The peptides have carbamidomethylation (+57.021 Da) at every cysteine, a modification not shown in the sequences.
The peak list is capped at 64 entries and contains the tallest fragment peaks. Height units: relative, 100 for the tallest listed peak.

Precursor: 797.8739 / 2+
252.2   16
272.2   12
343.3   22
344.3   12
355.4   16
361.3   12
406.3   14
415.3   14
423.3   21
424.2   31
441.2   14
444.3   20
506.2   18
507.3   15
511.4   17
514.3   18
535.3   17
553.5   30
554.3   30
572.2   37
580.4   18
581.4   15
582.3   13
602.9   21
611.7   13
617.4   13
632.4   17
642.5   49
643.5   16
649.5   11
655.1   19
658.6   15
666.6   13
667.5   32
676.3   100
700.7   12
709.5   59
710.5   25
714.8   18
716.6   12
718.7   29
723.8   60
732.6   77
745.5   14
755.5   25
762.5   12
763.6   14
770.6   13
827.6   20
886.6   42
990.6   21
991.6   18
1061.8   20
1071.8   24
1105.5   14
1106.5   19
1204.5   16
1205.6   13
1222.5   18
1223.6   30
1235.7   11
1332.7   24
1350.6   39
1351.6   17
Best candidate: ECAYGKPSDDVQIL (confidence 99%)
PTMs: only the fixed ones
Chemical formula: C68H107N17O25S
Error: -0.8 ppm
Explained intensity: 34%
Backbone bonds with an ion: 6 of 13
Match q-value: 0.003
Protein: Protein timeless (tim, P49021)
Residues: 982-995
Taxon: Drosophila melanogaster
Specificity: one end was not made by the enzyme
Order not fixed by the main ion series: E1-A3, G5-K6, P7-V11
Explained peaks: 886.6 [y8+]; 1071.8 [y10+]; 361.3 [b3+]; 709.5 [b6+]; 1222.5 [b11+]; 1350.6 [b12+]; 732.6 [b13++]; 355.4 [y3-H2O+]; 272.2 [b2-H2O+]; 343.3 [b3-H2O+]; 506.2 [b4-H2O+]; 990.6 [b9-H2O+]; 1105.5 [b10-H2O+]; 1106.5 [b10-NH3+]; 1204.5 [b11-H2O+]; 1332.7 [b12-H2O+]; 553.5 [a5+ or b10-H2O++]; 710.5 [b6+ 13C]; 1351.6 [b12+ 13C]

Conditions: The sample was obtained from Drosophila melanogaster. Sample details: strain: S2; material: cells, immunoprecipitated gel band. Digestion was done with trypsin. The spectra come from LTQ Orbitrap Elite, and fragmentation was by CID. Expect fragment mass errors of up to 0.5 m/z.